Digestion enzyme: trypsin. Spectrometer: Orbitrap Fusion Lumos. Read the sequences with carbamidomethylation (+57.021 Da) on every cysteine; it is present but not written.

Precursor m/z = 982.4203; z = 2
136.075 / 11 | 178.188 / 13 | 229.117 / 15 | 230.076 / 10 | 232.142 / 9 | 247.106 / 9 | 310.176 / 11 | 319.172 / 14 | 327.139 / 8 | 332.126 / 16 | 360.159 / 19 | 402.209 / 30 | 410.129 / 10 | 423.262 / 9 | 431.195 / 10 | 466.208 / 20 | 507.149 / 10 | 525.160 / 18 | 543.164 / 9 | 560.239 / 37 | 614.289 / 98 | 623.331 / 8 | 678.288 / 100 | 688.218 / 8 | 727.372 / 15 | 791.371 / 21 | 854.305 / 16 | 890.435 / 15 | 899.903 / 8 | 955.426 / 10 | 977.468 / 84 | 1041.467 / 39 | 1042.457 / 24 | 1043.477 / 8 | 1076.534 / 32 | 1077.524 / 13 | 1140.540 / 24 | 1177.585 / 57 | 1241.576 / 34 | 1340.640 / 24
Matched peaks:
- imm(Y), 136.075
- b2, 230.076
- y2, 232.142
- y3, 319.172
- y4-CH4SO, 402.209
- y4, 466.208
- b6-NH3, 543.164
- y6-CH4SO, 614.289
- y6, 678.288
- y7-CH4SO, 727.372
- y7, 791.371
- y8-CH4SO, 890.435
- y9-CH4SO, 977.468
- y9, 1041.467
- y10-CH4SO, 1076.534
- y10, 1140.540
- y11-CH4SO, 1177.585
- y11, 1241.576
- y12-CH4SO, 1340.640
Ranking:
  DNGDGTYTVSYLPDM[+15.9949]SGR (0.99)
Chemical formula: C81H122N22O33S; Theoretical neutral mass: 1962.8265 Da; Precursor mass error: -0.2 ppm; Share of listed intensity explained: 70%; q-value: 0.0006